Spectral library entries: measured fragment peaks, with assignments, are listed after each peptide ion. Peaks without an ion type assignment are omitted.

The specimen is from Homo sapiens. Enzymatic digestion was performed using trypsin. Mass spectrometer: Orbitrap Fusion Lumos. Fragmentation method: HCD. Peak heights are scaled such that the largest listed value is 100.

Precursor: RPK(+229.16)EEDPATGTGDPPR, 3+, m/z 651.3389
	picco 369.225 int. 100 <y(3)>
	picco 492.770 int. 68 <b(6)^2+>
	picco 792.397 int. 29 <b(13)^2+>
	picco 175.119 int. 25 <y(1)>
	picco 968.481 int. 12 <y(10)>
	picco 783.892 int. 9 <b(13)-NH3^2+>
	picco 352.200 int. 7 <y(3)-NH3>
	picco 984.532 int. 7 <b(6)>
	picco 351.215 int. 6 <y(3)-H2O>
	picco 435.257 int. 4 <b(5)^2+>
	picco 783.394 int. 4 <b(13)-H2O^2+>
	picco 370.735 int. 4 <b(4)^2+>
	picco 255.146 int. 4 <y(2)-NH3>
	picco 483.765 int. 3 <b(6)-H2O^2+>
	picco 230.170 int. 3 <whole tag>
	picco 272.172 int. 3 <y(2)>
	picco 157.108 int. 3 <y(1)-H2O>
	picco 577.318 int. 3 <b(8)^2+ isotope>
	picco 576.815 int. 2 <b(8)^2+>
	picco 656.352 int. 2 <b(10)^2+ isotope>
	picco 655.854 int. 2 <b(10)^2+>
	picco 254.162 int. 2 <b(2)>
	picco 734.888 int. 2 <b(12)^2+>
	picco 925.481 int. 2 <internal PK(+229.16)EEDP>
	picco 967.506 int. 2 <b(6)-NH3>
P(correct): 0.99